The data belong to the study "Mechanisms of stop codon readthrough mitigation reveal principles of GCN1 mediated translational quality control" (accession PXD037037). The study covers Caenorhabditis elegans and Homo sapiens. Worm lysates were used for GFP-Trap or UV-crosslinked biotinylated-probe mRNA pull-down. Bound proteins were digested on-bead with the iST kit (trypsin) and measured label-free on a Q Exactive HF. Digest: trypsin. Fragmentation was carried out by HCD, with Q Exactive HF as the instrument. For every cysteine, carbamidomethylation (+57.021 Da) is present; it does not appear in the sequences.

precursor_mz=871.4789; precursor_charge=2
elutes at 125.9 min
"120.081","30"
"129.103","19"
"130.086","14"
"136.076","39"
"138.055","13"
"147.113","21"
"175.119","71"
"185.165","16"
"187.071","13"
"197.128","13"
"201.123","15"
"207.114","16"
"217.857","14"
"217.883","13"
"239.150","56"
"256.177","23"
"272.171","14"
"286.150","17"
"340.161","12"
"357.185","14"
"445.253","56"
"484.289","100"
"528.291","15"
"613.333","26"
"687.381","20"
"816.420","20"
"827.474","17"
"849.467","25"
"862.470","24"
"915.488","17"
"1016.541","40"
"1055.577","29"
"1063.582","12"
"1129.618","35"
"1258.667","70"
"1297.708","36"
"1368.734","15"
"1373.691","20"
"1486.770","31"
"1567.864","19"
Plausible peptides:
#1 VRIDEITVELEAAQR [99%]
Precursor error: +3.6 ppm
Backbone bonds with an ion: 11 of 14
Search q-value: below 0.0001
From protein: Paramyosin (unc-15, P10567)
Residues: 385-399
Organism: Caenorhabditis elegans
Order not shown by the fragments: V1-R2, L10-E11, A13-Q14
Identified fragments:
175.119,y1 +R
445.253,y4 +AAQ
687.381,y6 +LE
816.420,y7 +E
915.488,y8 +V
1016.541,y9 +T
1129.618,y10 +I
1258.667,y11 +E
1373.691,y12 +D
1486.770,y13 +I
256.177,b2 +VR
484.289,b4 +ID
613.333,b5 +E
1055.577,b9
528.291,b9++
1297.708,b11 +LE
1368.734,b12 +A
286.150,y2-NH3
357.185,y3-NH3
239.150,b2-NH3
862.470,parent-H2O++
201.123,int. TV